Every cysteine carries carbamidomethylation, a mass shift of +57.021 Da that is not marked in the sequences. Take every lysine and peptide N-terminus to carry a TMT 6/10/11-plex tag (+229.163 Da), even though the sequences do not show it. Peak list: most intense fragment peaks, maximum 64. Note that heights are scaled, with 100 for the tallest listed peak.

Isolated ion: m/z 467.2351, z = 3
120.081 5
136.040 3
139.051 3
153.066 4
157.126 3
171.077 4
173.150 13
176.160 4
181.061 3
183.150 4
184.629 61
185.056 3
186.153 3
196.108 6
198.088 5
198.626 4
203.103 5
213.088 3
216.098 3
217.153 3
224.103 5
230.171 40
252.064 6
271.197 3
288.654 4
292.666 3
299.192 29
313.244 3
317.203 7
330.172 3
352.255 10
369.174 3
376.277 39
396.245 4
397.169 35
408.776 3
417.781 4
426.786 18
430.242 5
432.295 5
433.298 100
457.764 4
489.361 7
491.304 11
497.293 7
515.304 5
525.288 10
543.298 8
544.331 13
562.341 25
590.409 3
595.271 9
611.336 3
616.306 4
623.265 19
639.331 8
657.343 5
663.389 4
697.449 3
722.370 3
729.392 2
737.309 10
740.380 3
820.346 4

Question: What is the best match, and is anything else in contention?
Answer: S[Phospho]PENTEGK
How sure: 99%

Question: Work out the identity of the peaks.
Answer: y1 (376.277), y2 (433.298), y2(2+) (217.153), y3 (562.341), y4 (663.389), b1 (397.169), b3 (623.265), b4 (737.309), y3-18 (544.331), b2-98 (396.245), b3-98 (525.288), b4-98 (639.331), b5-98 (740.380), b5-18 (820.346), a1 (369.174), a3 (595.271), int NT-18 (198.088), int NT (216.098), whole tag (230.171)

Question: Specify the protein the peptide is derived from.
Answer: High mobility group nucleosome-binding domain-containing protein 3 (Hmgn3, Q9DCB1), residues 6 to 13.

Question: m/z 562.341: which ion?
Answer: It is y3 at m/z 562.341: the last 3 residues (EGK), charge 1+.